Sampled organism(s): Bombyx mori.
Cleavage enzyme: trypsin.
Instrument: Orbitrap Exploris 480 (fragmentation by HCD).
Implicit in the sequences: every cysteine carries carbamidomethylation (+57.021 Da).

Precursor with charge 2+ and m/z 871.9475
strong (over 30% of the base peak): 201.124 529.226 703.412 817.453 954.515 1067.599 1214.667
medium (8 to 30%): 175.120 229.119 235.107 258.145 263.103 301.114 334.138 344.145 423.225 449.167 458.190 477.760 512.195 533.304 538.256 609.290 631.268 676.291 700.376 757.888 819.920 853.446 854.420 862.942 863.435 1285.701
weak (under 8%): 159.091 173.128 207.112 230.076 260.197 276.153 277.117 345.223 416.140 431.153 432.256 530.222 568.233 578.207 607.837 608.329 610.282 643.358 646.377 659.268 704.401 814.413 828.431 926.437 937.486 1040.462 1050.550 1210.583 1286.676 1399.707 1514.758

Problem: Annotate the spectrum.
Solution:
ion	m/z
y_1+	175.120
y_3+	345.223
y_4+	432.256
y_5+	533.304
y_7+	703.412
y_8+	817.453
y_9+	954.515
y_9++	477.760
y_10+	1067.599
y_11+	1214.667
y_11++	607.837
y_12+	1285.701
y_12++	643.358
y_13++	700.376
y_14+	1514.758
y_14++	757.888
b_2+	229.119
b_3+	344.145
b_4+	458.190
b_5+	529.226
b_6+	676.291
b_8+	926.437
b_11+	1210.583
y_9-NH3+	937.486
b_5-NH3+	512.195
b_6-NH3+	659.268
a_2+	201.124
precursor-H2O++	862.942
precursor-NH3++	863.435
internal DN	230.076
internal SGL	258.145
internal DNA	301.114

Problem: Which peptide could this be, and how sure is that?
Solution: DIDNAFLHNGITSGLR
Probability correct: 99%
Other possibilities: none

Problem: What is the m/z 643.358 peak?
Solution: The ion at m/z 643.358 is y_12++, corresponding to the last 12 residues (AFLHNGITSGLR), charge 2+.

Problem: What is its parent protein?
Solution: Yellow-f2 (H9B426), residues 175 to 190; the same sequence is also encoded elsewhere (other genes: 2).